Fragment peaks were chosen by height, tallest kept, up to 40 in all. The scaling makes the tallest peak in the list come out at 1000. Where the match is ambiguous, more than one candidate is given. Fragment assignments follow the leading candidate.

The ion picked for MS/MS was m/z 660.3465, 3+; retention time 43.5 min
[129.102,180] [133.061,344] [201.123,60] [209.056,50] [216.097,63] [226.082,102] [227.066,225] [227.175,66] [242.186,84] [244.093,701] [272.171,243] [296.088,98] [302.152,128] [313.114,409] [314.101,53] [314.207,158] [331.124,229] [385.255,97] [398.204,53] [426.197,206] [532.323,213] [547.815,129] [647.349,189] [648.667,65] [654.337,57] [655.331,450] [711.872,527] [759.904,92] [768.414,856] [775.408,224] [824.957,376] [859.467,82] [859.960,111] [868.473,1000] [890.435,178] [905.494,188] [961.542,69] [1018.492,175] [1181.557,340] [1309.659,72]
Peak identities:
mz,ion
272.171,y2
385.255,y3
532.323,y4
647.349,y5
775.408,y6
890.435,y7
1018.492,y8
1181.557,y9
1309.659,y10
655.331,y10 2+
711.872,y11 2+
768.414,y12 2+
824.957,y13 2+
868.473,y14 2+
244.093,b2
331.124,b3
961.542,b8
759.904,y12-NH3 2+
859.467,y14-H2O 2+
859.960,y14-NH3 2+
226.082,b2-H2O
227.066,b2-NH3
313.114,b3-H2O
314.101,b3-NH3
426.197,b4-H2O
216.097,a2
654.337,p-H2O 3+
201.123,int SI
227.175,int IL
242.186,int LK
314.207,int SIL
Sequence: DQSILLKYQDQDFLPR (very high)
Elemental formula: C89H139N23O28
Calculated mass: 1978.0160 Da
Error: +0.8 ppm
Explained intensity: 86%
Bond coverage: 13 of 15
Order not fixed by the main ion series: D1-Q2, P15-R16

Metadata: Experimental condition: run type: standard. Fragmented using HCD. Origin: chemical peptide synthesis.